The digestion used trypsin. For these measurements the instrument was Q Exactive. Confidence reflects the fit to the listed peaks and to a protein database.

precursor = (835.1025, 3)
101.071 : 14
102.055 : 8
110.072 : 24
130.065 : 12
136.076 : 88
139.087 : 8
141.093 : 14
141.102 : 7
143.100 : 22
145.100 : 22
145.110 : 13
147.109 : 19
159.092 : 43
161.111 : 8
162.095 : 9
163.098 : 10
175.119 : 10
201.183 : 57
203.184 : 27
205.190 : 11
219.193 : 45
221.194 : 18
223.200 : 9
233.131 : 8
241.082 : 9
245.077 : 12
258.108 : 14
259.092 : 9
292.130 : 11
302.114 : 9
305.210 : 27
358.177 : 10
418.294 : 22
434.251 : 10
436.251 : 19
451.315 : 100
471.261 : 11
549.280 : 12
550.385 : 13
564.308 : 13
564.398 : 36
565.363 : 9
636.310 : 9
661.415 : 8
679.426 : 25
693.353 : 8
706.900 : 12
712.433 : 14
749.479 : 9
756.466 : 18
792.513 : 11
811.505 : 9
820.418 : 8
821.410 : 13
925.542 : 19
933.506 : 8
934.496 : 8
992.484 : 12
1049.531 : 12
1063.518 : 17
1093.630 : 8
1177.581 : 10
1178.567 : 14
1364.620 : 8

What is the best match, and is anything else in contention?
#1 (itraq8)-EDSLQDAWDYVQAQVK(itraq8), confident, 99%

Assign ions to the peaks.
451.32 y1, 550.39 y2, 749.48 y4, 934.50 y13^2+, 434.25 b1, 549.28 b2, 636.31 b3, 992.48 b6, 1063.52 b7, 1364.62 b9, 661.42 y3-NH3, 101.07 Q immonium, 102.06 E immonium, 136.08 Y immonium, 159.09 W immonium, 305.21 whole tag
Probably co-isolated: (itraq8)-MQQQLDEYQELLDIK(itraq8), charge 3, m/z 834.78; its peaks: 564.31 b2, 564.40 y2, 679.43 y3, 792.51 y4, 933.51 b5, 1177.58 b7